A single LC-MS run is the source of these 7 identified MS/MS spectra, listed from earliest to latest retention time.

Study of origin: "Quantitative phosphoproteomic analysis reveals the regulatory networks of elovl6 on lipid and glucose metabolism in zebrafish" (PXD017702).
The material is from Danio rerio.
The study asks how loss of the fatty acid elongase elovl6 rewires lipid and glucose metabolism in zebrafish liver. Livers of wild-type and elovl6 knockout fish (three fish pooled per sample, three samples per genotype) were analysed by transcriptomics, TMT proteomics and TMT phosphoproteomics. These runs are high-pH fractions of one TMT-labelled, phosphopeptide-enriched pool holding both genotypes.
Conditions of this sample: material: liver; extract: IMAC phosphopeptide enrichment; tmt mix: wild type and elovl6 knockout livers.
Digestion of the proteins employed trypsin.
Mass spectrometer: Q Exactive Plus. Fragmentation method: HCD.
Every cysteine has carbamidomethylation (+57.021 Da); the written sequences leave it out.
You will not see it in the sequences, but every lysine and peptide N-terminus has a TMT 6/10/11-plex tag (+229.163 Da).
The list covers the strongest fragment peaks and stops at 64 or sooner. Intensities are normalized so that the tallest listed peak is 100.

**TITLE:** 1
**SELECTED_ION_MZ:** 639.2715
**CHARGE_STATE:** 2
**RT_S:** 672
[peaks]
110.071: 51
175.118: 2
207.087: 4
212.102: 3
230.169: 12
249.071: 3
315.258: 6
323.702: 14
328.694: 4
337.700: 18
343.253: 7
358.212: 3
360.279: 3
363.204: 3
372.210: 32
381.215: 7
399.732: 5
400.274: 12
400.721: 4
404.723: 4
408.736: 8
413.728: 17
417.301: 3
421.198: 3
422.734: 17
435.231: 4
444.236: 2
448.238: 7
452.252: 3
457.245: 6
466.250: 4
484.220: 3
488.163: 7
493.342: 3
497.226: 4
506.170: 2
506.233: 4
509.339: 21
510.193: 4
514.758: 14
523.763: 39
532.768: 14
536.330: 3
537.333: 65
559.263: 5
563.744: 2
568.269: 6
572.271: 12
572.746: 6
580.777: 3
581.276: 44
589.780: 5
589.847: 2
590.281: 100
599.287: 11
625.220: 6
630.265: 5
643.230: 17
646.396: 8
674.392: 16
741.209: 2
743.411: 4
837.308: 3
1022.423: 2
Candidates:
1. IGHHS(ph)TSDD, probability 0.90
2. IGHHST(ph)SDD, probability 0.05
Elemental formula: C46[13C]4H78N14[15N]O22P
Share of listed intensity explained: 65%
Backbone bonds with an ion: 7 of 8
Cleavage: one end was not made by the enzyme
Peak labels, assuming the first: {"imm H": 110.07, "intact tag": 230.17, "y2": 249.07, "a1": 315.26, "b4-H2O²⁺": 328.69, "b4²⁺": 337.70, "b1": 343.25, "b5-H3PO4²⁺": 372.21, "b2": 400.27, "b5²⁺": 421.20, "b6-H3PO4²⁺": 422.73, "b7-H3PO4²⁺": 466.25, "y5-H3PO4": 506.17, "b7-H2O²⁺": 506.23, "a3": 509.34, "b8-H3PO4²⁺": 523.76, "b3": 537.33, "b8-H2O²⁺": 563.74, "b8²⁺": 572.75, "p-H3PO4²⁺": 590.28, "p-H2O²⁺": 630.27, "y6-H3PO4": 643.23, "a4": 646.40, "b4": 674.39, "y6": 741.21, "b5-H3PO4": 743.41, "y8-H3PO4": 837.31}

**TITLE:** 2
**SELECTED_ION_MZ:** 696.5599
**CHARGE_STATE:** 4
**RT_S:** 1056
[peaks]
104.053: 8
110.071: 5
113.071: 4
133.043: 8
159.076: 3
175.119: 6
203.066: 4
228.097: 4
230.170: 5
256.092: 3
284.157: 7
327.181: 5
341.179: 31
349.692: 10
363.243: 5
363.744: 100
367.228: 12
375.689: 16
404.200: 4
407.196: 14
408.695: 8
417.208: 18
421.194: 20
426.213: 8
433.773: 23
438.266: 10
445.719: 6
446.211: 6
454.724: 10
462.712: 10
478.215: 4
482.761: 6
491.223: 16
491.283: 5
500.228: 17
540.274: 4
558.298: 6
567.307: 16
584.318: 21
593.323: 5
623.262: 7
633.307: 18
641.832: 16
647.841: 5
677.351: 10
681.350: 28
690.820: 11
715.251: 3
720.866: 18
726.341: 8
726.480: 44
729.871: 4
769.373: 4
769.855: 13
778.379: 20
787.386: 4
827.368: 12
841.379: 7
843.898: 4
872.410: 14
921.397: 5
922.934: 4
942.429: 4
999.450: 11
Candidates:
1. HAENCTGMDSADGEN(deam)GT(ph)PPKR, probability 0.90
Elemental formula: C103[13C]8H178N31[15N]2O44PS2
Share of listed intensity explained: 79%
Backbone bonds with an ion: 16 of 20
Peak labels: {"imm M": 104.05, "imm H": 110.07, "imm C(cam)": 133.04, "internal TG": 159.08, "y1": 175.12, "internal DS": 203.07, "intact tag": 230.17, "b3²⁺": 284.16, "b4²⁺": 341.18, "y4²⁺": 363.74, "b1": 367.23, "b5²⁺": 421.19, "y6-H3PO4²⁺": 433.77, "b2": 438.27, "b6-H2O²⁺": 462.71, "y6²⁺": 482.76, "b7-H2O²⁺": 491.22, "y7-H3PO4²⁺": 491.28, "b7²⁺": 500.23, "y7²⁺": 540.27, "b3": 567.31, "y9-H3PO4²⁺": 584.32, "b9²⁺": 623.26, "y9²⁺": 633.31, "y10-H3PO4²⁺": 641.83, "y11-H3PO4²⁺": 677.35, "b4": 681.35, "y10²⁺": 690.82, "y12-H3PO4²⁺": 720.87, "y11²⁺": 726.34, "y4": 726.48, "y12²⁺": 769.86, "y13-H3PO4²⁺": 778.38, "y13²⁺": 827.37, "b5": 841.38, "y14-H3PO4²⁺": 843.90, "y15-H3PO4²⁺": 872.41, "y15²⁺": 921.40, "y16-H3PO4²⁺": 922.93, "b6": 942.43, "b7": 999.45}

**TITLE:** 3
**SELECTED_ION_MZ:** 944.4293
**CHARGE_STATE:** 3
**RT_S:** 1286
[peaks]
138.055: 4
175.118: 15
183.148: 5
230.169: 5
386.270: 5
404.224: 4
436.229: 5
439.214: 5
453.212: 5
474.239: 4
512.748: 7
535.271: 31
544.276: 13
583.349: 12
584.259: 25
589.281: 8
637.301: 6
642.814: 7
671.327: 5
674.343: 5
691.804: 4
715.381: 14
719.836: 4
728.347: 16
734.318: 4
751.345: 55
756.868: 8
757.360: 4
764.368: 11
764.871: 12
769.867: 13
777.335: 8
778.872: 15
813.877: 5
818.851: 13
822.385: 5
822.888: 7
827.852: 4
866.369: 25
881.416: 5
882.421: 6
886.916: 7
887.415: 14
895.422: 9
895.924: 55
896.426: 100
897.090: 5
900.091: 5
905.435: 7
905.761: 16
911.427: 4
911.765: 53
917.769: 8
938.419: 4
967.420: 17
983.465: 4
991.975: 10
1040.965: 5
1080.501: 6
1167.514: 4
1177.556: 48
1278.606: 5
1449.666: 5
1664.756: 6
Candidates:
1. RQS(ph)SHFDSQGNTPLTN(deam)NYGQNR, probability 0.90
Elemental formula: C111[13C]4H177N37[15N]O44P
Share of listed intensity explained: 54%
Backbone bonds with an ion: 13 of 21
Peak labels: {"y1": 175.12, "intact tag": 230.17, "b1": 386.27, "b5-H3PO4²⁺": 404.22, "b5²⁺": 453.21, "y4": 474.24, "b7-H3PO4²⁺": 535.27, "b3-H3PO4": 583.35, "b7²⁺": 584.26, "y10²⁺": 589.28, "y5": 637.30, "b9-H3PO4²⁺": 642.81, "b10-H3PO4²⁺": 671.33, "b9²⁺": 691.80, "b11-H3PO4²⁺": 728.35, "y6-NH3": 734.32, "y6": 751.35, "b11²⁺": 777.34, "b12-H3PO4²⁺": 778.87, "b12-H2O²⁺": 818.85, "b12²⁺": 827.85, "y7": 866.37, "p-H3PO4³⁺": 911.77, "p-H2O³⁺": 938.42, "y8": 967.42, "b16-H3PO4²⁺": 991.98, "b16²⁺": 1040.97, "y9": 1080.50, "b7": 1167.51, "y10": 1177.56, "y11": 1278.61, "y13": 1449.67, "y15": 1664.76}

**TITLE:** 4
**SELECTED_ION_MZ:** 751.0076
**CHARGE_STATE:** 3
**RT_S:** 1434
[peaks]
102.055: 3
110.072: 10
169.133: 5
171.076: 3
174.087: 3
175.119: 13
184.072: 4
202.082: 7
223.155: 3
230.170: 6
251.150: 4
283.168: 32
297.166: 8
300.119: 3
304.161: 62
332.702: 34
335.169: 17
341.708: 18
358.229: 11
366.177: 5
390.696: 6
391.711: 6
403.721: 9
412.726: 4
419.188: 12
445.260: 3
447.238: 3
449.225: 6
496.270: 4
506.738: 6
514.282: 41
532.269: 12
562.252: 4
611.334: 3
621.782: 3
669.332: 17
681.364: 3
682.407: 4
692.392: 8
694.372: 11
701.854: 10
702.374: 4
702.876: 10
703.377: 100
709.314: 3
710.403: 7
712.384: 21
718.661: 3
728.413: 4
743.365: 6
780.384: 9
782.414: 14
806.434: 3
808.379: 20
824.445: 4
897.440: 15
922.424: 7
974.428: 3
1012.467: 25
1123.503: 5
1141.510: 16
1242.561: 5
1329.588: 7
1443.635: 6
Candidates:
1. QSS(ph)PVNSTEN(deam)DIHIDER, probability 0.90
Elemental formula: C86[13C]4H145N25[15N]O39P
Share of listed intensity explained: 56%
Backbone bonds with an ion: 15 of 16
Peak labels: {"imm E": 102.06, "imm H": 110.07, "internal NS-CO": 174.09, "y1": 175.12, "internal NS-H2O": 184.07, "internal NS": 202.08, "internal IH-CO": 223.16, "intact tag": 230.17, "internal IH": 251.15, "y2": 304.16, "y5²⁺": 335.17, "b1": 358.23, "internal DIH": 366.18, "y6²⁺": 391.71, "y3": 419.19, "b2": 445.26, "y7²⁺": 449.23, "y8²⁺": 506.74, "b3-H3PO4": 514.28, "y4": 532.27, "y9-H2O²⁺": 562.25, "b4-H3PO4": 611.33, "y10²⁺": 621.78, "y5": 669.33, "b4": 709.31, "b5-H3PO4": 710.40, "a5": 780.38, "y6": 782.41, "b5": 808.38, "b6-H3PO4": 824.45, "y7": 897.44, "b6": 922.42, "b15²⁺": 974.43, "y8": 1012.47, "y9-H2O": 1123.50, "y9": 1141.51, "y10": 1242.56, "y11": 1329.59, "y12": 1443.64}

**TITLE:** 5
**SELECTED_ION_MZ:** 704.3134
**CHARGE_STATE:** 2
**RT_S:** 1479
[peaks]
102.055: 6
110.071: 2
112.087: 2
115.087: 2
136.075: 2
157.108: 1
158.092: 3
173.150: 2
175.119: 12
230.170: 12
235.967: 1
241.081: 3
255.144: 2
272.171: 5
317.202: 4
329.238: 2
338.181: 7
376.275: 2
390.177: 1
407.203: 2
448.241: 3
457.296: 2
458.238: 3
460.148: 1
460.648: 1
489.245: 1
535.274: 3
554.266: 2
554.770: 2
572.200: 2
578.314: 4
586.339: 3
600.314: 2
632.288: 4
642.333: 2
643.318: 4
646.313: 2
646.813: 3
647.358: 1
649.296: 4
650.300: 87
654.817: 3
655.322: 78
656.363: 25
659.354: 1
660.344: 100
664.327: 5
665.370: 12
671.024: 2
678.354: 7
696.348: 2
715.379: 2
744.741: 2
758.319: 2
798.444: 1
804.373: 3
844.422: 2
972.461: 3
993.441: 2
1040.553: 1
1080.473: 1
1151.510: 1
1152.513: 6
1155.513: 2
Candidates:
1. SMSDPGVS(ph)YR, probability 0.99
Elemental formula: C53[13C]4H92N14[15N]O22PS
Share of listed intensity explained: 70%
Backbone bonds with an ion: 7 of 9
Cleavage: one end was not made by the enzyme
Peak labels: {"imm R-NH3": 112.09, "imm Y": 136.08, "y1-H2O": 157.11, "y1-NH3": 158.09, "y1": 175.12, "intact tag": 230.17, "b1": 317.20, "y2": 338.18, "y3-H3PO4": 407.20, "b2": 448.24, "b3": 535.27, "b4-H2O": 632.29, "b4": 650.30, "p-H3PO4²⁺": 655.32, "y6-H3PO4": 660.34, "y6": 758.32, "b6": 804.37, "b8-H3PO4": 972.46, "y9-H3PO4": 993.44}

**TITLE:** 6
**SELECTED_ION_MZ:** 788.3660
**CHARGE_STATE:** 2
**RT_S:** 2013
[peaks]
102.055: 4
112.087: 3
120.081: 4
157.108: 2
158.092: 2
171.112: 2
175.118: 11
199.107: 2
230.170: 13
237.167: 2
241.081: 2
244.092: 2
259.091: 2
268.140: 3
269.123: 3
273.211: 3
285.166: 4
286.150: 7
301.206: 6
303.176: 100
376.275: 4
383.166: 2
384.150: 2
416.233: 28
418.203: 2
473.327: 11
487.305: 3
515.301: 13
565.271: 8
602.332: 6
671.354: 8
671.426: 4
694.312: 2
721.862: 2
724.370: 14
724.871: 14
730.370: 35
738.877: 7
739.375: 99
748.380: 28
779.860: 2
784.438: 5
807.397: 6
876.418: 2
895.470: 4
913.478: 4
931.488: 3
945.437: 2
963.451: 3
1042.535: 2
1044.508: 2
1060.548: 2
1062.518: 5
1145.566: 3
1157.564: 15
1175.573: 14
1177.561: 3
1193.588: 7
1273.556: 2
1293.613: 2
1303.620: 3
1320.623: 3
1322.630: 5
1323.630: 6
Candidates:
1. ADVSS(ph)LEFDQR, probability 0.99
Elemental formula: C61[13C]4H104N16[15N]O26P
Share of listed intensity explained: 65%
Backbone bonds with an ion: 10 of 10
Cleavage: one end was not made by the enzyme
Peak labels: {"imm E": 102.06, "imm R-NH3": 112.09, "imm F": 120.08, "y1-H2O": 157.11, "y1-NH3": 158.09, "y1": 175.12, "intact tag": 230.17, "internal DQ": 244.09, "a1": 273.21, "y2-H2O": 285.17, "y2-NH3": 286.15, "b1": 301.21, "y2": 303.18, "b2": 416.23, "y3": 418.20, "a3": 487.31, "b3": 515.30, "y4": 565.27, "b4": 602.33, "b5-H3PO4": 671.35, "y5": 694.31, "p-H3PO4²⁺": 739.38, "b6-H3PO4": 784.44, "y6": 807.40, "y7-H3PO4": 876.42, "b7-H3PO4": 913.48, "y8-H3PO4": 963.45, "b8-H3PO4": 1060.55, "y9-H3PO4": 1062.52, "b9-H3PO4": 1175.57, "b9": 1273.56}

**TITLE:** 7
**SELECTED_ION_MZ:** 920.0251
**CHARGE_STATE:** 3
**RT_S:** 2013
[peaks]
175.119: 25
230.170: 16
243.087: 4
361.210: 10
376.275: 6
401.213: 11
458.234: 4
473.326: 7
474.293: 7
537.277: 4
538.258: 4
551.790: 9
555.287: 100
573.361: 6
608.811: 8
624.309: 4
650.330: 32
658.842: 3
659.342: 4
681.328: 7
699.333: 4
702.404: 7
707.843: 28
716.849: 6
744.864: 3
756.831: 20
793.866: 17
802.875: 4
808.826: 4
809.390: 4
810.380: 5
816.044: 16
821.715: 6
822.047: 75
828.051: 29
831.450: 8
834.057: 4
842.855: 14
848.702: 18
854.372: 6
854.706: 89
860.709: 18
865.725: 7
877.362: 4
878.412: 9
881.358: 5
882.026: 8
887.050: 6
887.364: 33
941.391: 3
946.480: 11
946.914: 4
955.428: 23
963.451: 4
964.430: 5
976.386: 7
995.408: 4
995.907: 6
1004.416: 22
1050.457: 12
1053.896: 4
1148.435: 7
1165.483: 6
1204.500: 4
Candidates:
1. MLVEEDRNT(ph)DGDS(ph)QGS(ph)PGPER, probability 0.99
Elemental formula: C98[13C]4H168N30[15N]O50P3S
Share of listed intensity explained: 48%
Backbone bonds with an ion: 14 of 20
Peak labels: {"y1": 175.12, "intact tag": 230.17, "b1": 361.21, "y3": 401.21, "y4": 458.23, "b2": 474.29, "y5-H2O": 537.28, "y5-NH3": 538.26, "b7²⁺": 551.79, "y5": 555.29, "b3": 573.36, "b8²⁺": 608.81, "y6-H3PO4": 624.31, "b9-H3PO4²⁺": 650.33, "y7-H3PO4": 681.33, "b4": 702.40, "b10-H3PO4²⁺": 707.84, "b10²⁺": 756.83, "b12-H3PO4²⁺": 793.87, "y8-H3PO4": 809.39, "b5": 831.45, "b12²⁺": 842.86, "b13-H3PO4²⁺": 877.36, "p-H3PO4³⁺": 887.36, "b14-H3PO4²⁺": 941.39, "b6": 946.48, "y9-H3PO4": 976.39, "y11-H3PO4": 1148.44}